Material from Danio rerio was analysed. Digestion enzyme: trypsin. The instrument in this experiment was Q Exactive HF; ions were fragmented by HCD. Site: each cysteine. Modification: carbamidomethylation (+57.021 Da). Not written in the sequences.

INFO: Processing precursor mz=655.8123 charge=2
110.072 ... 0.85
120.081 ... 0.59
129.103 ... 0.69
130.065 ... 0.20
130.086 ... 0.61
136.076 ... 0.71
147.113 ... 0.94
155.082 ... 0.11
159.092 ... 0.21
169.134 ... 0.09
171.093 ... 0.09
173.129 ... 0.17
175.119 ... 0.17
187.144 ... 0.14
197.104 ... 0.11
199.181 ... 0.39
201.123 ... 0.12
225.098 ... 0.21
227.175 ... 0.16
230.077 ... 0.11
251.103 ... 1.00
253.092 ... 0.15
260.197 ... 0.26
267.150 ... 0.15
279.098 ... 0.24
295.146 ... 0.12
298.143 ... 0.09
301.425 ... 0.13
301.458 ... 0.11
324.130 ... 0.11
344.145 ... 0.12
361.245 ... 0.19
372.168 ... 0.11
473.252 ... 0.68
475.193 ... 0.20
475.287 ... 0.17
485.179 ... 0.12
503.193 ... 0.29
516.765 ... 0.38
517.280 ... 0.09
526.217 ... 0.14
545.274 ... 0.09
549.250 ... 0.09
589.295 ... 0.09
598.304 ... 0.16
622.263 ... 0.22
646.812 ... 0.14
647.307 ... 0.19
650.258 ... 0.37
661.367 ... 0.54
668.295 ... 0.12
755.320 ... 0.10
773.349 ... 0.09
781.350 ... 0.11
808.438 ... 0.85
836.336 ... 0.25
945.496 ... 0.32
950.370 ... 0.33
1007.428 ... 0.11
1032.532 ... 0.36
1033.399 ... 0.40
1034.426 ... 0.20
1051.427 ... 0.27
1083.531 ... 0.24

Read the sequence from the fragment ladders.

The precursor has m/z 655.8123 and charge 2+, which gives a neutral mass of 1309.610 Da.

In the y series, reading runs from the C-terminus and begins at water plus a proton (19.018):
y1 147.113: +128.095 = K
y2 260.197: +113.084 = L/I
y3 361.245: +101.048 = T
y4 475.287: +114.042 = N
y5 661.367: +186.080 = W
y6 808.438: +147.071 = F
y7 945.496: +137.058 = H
y8 1032.532: +87.036 = S
MH+ exceeds the last y ion by 278.09, corresponding to maybe D + Y, or M + M(+15.99); order not shown

b-ion series, N-terminus onward, starting at 1.007 (a proton):
b2 279.098: +278.091 = maybe D + Y, or F + M, or M + M(+15.99); order not shown
b4 503.193: +224.095 = maybe H + S; order not shown
b5 650.258: +147.065 = F
b6 836.336: +186.078 = W
b8 1051.427: +215.091 = maybe N + T, or Q + S; order not shown
Subtracting water and the last b ion from MH+: 241.18 = maybe K + L/I; order not shown

Together the steps give {278.091}SHFWNTLK, with each open stretch written as its mass. Mass does not tell L from I, so L stands for either.

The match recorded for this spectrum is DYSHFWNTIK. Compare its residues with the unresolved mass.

DY accounts for the 278.091 gap (calc. 278.090).
Total: 1309.609 Da calculated, 1309.610 Da from the precursor.

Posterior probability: 0.99
Assignments:
147.113: y1
260.197: y2
361.245: y3
475.287: y4
661.367: y5
808.438: y6
945.496: y7
473.252: y7 2+
1032.532: y8
516.765: y8 2+
598.304: y9 2+
279.098: b2
503.193: b4
650.258: b5
836.336: b6
1051.427: b8
526.217: b8 2+
129.103: y1-H2O
130.086: y1-NH3
589.295: y9-H2O 2+
485.179: b4-H2O
251.103: a2
475.193: a4
622.263: a5
646.812: parent-H2O 2+
197.104: int(SH-CO)
225.098: int(SH)
372.168: int(SHF)
549.250: int(FWNT)
110.072: H immonium
120.081: F immonium
136.076: Y immonium
159.092: W immonium